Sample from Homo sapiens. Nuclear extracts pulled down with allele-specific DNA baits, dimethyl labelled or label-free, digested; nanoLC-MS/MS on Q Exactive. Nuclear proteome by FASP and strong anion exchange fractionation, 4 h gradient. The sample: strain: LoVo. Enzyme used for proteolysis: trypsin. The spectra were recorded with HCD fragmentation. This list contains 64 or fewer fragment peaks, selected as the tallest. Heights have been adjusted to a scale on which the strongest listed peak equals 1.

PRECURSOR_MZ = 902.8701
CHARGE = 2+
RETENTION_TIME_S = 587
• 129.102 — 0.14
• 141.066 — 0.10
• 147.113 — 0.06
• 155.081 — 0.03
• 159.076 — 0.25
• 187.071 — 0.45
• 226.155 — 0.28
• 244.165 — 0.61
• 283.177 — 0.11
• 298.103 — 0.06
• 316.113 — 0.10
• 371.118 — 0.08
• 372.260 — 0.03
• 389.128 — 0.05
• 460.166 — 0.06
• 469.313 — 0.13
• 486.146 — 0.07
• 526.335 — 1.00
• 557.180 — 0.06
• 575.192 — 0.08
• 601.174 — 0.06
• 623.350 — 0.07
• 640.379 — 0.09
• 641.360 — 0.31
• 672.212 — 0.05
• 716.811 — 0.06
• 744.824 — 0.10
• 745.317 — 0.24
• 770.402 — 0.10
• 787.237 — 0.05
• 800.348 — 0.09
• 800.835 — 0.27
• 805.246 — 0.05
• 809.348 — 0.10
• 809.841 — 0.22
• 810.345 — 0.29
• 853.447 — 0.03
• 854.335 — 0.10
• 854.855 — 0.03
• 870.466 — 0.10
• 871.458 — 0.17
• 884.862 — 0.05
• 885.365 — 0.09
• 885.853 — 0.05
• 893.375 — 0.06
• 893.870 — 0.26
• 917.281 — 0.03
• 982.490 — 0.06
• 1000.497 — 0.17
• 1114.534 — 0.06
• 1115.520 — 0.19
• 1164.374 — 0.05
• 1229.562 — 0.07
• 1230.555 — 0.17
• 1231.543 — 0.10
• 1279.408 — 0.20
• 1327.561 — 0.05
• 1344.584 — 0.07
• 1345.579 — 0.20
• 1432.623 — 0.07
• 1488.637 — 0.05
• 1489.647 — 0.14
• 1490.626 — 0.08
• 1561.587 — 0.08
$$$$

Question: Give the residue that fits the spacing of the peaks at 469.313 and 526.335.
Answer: Observed difference: 57.022. Matching residue: glycine (G). Residue mass: 57.021.

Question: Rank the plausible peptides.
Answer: GEEGSDDDETEN[Deamidated]GPKPK (confidence 99%)

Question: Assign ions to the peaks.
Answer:
mz,ion
526.335,y5
244.165,y2
187.071,b2
641.360,y6
810.345,y15^2+ isotope
226.155,y2-18
800.835,y15-18^2+
893.870,p-18^2+
159.076,a2
745.317,y14^2+
809.841,y15^2+
1279.408,b12
1345.579,y12
1115.520,y10
871.458,y8
1230.555,y11
1000.497,y9
129.102,y1-18
1489.647,y14
469.313,y4
283.177,internal GPK
770.402,y7
316.113,b3
575.192,b6
1561.587,b15
1432.623,y13
460.166,b5
147.113,y1
982.490,y9-18
716.811,y13^2+
557.180,b6-18
298.103,b3-18
787.237,b8-18
389.128,internal EGSD
1327.561,y12-18
805.246,b8
672.212,b7-18
1164.374,b11
155.081,internal GP
853.447,y8-18
372.260,y3